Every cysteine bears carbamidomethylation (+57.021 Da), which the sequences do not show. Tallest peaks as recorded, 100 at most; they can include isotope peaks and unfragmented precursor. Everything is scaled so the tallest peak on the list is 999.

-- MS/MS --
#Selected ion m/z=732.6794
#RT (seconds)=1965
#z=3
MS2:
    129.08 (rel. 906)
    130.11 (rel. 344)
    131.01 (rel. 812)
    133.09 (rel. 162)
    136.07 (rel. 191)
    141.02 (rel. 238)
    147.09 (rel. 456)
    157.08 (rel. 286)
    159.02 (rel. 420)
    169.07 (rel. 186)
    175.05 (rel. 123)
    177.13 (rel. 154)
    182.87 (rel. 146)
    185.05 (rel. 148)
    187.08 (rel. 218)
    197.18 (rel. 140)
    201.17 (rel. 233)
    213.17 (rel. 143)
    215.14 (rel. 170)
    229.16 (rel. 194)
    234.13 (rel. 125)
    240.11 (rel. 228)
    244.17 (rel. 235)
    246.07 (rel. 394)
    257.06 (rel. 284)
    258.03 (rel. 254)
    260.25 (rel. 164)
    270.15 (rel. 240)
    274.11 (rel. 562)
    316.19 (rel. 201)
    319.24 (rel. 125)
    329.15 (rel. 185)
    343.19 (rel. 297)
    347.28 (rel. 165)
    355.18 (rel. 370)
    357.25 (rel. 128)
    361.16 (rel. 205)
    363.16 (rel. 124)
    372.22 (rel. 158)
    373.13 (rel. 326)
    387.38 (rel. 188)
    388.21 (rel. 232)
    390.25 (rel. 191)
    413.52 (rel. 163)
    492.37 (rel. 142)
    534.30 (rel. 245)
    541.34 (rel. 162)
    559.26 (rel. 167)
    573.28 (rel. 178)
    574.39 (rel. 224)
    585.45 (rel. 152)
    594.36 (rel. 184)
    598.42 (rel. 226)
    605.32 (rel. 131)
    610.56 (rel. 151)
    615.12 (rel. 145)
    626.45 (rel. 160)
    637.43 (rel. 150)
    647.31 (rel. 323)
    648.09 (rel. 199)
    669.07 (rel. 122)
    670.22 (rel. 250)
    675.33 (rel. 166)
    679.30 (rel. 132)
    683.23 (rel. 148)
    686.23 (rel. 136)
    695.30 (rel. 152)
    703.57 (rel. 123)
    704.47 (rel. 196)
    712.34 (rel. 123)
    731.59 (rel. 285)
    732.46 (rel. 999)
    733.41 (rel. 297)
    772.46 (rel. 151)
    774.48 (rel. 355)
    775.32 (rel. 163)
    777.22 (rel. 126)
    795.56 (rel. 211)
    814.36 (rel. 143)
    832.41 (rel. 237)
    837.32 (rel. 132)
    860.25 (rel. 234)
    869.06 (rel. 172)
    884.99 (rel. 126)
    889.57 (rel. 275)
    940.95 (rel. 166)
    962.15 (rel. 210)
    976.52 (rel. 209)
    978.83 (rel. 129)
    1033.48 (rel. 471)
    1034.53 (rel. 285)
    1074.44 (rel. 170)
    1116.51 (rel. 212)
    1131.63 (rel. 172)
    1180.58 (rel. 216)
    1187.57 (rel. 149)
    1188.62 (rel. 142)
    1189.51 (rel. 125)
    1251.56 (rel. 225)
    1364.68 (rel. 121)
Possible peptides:
1. LCSVEQDLAM(+15.99)GSDAEGEKIK	0.99
Chemical formula: C89H150N24O36S2 | Precursor error: +3.5 ppm | Precursor neutral mass: 2195.016 Da | Stretches of unproven order: L1-C2, E5-D7, A14-E15, G16-E17
Ion assignments: y(1)-H2O 129.08 | y(1) 147.09 | a(2) 246.07 | y(2) 260.25 | b(2) 274.11 | b(3) 361.16 | y(3) 388.21 | y(5) 574.39 | y(12)++ 626.45 | y(7) 774.48 | y(7) isotope 775.32 | b(7)-H2O 814.36 | b(7) 832.41 | y(16)++ 869.06 | y(8) 889.57 | y(18)++ 962.15 | y(9) 976.52 | y(10) 1033.48 | y(10) isotope 1034.53 | y(11) 1180.58 | y(12) 1251.56 | y(13) 1364.68

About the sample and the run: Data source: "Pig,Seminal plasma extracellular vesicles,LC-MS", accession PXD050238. Sample: Sus scrofa domesticus. Proteomics of seminal plasma extracellular vesicles from boars with extremely high or low sperm motility, to find protein biomarkers related to sperm motility. Twelve boars were studied, six per motility group. Sample conditions: strain: Yorkshire; material: seminal plasma extracellular vesicles; extract: ultracentrifugation-isolated vesicles, urea lysis, FASP trypsin digest. The digest was prepared with trypsin. Acquired on Orbitrap Fusion with HCD. Fragment m/z values are accurate only to about 0.5.